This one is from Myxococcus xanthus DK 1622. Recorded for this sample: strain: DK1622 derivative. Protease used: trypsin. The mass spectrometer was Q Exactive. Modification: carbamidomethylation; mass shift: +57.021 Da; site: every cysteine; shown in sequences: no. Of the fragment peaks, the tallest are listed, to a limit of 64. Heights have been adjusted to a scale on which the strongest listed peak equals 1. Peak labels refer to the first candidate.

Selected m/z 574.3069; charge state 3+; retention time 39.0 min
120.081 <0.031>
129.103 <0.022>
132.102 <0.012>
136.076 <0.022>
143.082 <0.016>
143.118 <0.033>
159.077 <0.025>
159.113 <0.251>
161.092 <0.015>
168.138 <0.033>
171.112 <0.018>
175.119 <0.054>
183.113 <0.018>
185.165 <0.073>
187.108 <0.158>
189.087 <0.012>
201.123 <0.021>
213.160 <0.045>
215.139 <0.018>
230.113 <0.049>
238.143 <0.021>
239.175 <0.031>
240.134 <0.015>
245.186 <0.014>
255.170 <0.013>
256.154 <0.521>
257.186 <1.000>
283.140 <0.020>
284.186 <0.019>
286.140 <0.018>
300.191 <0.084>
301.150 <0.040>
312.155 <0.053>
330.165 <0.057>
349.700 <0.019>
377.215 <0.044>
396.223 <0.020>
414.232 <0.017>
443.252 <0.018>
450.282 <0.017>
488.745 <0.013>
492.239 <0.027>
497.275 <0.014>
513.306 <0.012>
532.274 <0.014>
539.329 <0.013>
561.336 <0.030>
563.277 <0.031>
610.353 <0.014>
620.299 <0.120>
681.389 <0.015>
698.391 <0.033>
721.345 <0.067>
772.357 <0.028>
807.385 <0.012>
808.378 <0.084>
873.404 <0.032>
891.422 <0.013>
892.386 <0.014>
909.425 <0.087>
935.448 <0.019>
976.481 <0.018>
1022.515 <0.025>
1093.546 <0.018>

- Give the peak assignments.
  175.119: y1; 377.215: y3; 492.239: y4; 563.277: y5; 620.299: y6; 721.345: y7; 808.378: y8; 909.425: y9; 1022.515: y10; 1093.546: y11; 187.108: b2; 300.191: b3; 891.422: y9-H2O; 610.353: b7-H2O; 681.389: b8-H2O; 159.113: a2; 230.113: SAA internal; 301.150: SAAA internal

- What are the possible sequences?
  SVLVSAAALTSTGADTTR
Estimated probability: 99%
Also possible: none in contention

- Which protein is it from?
  TonB-dependent receptor (MXAN_0518, Q1DEY6), residues 506 to 523.

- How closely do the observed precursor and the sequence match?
  The m/z calculates to 574.3074, so the error is -0.8 ppm.